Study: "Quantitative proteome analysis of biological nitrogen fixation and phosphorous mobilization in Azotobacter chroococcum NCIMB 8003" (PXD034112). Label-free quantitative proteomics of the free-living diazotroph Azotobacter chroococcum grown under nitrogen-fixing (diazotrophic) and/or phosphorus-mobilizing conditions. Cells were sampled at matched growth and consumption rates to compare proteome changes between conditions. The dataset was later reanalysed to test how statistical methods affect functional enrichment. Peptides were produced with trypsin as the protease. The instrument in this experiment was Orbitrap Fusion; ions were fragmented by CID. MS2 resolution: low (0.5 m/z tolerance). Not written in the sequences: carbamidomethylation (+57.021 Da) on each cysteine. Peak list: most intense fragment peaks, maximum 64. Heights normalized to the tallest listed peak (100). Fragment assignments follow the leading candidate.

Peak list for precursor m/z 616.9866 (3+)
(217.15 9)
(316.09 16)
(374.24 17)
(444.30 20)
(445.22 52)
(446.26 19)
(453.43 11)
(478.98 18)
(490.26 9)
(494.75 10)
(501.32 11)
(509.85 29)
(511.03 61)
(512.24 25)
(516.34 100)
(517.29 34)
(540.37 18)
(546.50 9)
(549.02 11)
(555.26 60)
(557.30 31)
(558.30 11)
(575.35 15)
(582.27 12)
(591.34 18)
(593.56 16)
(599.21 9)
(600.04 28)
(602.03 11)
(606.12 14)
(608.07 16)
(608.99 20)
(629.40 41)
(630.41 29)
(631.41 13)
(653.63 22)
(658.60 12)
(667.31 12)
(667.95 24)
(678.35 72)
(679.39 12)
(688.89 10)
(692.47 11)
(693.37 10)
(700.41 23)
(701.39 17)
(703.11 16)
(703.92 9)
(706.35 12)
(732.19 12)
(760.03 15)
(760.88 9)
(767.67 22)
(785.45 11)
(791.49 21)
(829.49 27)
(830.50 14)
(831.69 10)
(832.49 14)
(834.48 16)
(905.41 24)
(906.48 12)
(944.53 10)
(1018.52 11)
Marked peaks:
mz,ion
374.24,y3 +AQR
445.22,y4 +A
516.34,y5 +A
629.40,y6 +L
700.41,y7 +A
829.49,y8 +E
944.53,y9 +D
732.19,y13^2+
767.67,y14^2+ +A
555.26,y15^3+ +E
316.09,b3 +ADE
706.35,b6 +AYR
834.48,b7 +K
905.41,b8 +A
453.43,b8^2+
511.03,b9^2+ +D
575.35,b10^2+ +E
667.31,b12^2+ +AL
703.11,b13^2+ +A
678.35,a6
446.26,y4 iso1
517.29,y5 iso1
830.50,y8 iso1
906.48,b8 iso1
Proposed peptide: ADEAYRKADEALAAAQR
Estimated confidence: 0.99
Modifications: none; Mass error: +13.7 ppm; Explained intensity: 53%; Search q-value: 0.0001; Neutral mass: 1847.938 Da; Order not fixed by the main ion series: A1-D2, Y5-R6, A15-R17